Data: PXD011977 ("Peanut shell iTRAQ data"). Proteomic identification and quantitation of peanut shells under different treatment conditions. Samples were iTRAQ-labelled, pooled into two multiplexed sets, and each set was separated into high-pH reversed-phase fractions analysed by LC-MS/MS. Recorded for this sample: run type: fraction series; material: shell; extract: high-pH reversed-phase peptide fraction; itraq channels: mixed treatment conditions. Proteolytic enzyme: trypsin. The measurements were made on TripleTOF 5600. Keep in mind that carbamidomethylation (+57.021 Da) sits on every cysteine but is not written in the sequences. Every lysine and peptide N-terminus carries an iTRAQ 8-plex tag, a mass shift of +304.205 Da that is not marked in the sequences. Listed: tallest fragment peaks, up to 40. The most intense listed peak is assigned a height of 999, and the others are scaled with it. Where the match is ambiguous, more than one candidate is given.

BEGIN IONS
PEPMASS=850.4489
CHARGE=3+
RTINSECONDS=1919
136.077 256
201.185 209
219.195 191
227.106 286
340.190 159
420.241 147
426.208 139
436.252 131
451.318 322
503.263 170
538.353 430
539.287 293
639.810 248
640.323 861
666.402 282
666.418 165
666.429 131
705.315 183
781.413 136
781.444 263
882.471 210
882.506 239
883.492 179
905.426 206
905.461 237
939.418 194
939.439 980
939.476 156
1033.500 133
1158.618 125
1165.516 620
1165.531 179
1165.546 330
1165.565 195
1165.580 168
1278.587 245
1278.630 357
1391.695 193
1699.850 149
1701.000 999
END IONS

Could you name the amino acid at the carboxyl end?
K, lysine.

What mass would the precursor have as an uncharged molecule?
2548.325 Da = 3 × (m/z − 1.00728).

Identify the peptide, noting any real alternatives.
DGYPSDPELIYLTDGASK
P(correct): 99%

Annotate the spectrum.
939.439 = b6; 640.323 = b3; 538.353 = y2; 1278.630 = b9; 451.318 = y1; 666.402 = y4; 781.444 = y5; 136.077 = immonium Y; 882.471 = y6; 1391.695 = b10; 1165.531 = b8; 420.241 = b1; 1158.618 = y8

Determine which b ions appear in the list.
b1, b3, b6, b8, b9 and b10.

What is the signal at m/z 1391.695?
The signal at m/z 1391.695 is annotated b10: the first 10 residues (DGYPSDPELI), charge 1+.

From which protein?
Aminotransferase class I/classII large domain-containing protein (Ahy_A05g025185, A0A444Z767), residues 124 to 141.

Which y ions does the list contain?
y1, y2, y4, y5, y6 and y8.